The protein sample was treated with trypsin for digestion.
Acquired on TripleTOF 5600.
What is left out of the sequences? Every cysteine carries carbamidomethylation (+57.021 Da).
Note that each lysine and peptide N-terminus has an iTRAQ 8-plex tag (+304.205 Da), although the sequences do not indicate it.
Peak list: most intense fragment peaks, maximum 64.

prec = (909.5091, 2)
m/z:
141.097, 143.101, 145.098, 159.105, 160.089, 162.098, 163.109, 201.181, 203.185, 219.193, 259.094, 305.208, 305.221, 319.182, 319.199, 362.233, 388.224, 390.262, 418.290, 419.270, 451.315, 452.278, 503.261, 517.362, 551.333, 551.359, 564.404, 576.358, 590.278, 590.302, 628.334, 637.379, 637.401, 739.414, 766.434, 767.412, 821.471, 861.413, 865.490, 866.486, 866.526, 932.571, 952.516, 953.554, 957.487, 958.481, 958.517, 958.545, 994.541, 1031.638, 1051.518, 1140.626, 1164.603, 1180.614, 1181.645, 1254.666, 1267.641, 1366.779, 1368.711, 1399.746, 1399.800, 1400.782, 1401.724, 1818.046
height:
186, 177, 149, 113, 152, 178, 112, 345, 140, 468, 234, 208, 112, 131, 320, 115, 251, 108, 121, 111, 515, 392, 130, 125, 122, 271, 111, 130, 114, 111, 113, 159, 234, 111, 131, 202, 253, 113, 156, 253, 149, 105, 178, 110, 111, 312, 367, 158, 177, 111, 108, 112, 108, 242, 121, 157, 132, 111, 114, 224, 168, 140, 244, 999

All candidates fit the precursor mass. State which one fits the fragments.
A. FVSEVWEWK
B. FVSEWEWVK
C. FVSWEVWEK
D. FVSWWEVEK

Chosen: A (FVSEVWEWK).

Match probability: 99%
Assigned peaks: 451.315 is y1, 637.401 is y2, 766.434 is y3, 952.516 is y4, 1180.614 is y6, 1267.641 is y7, 452.278 is b1, 551.359 is b2, 767.412 is b4, 866.486 is b5, 305.208 is intact tag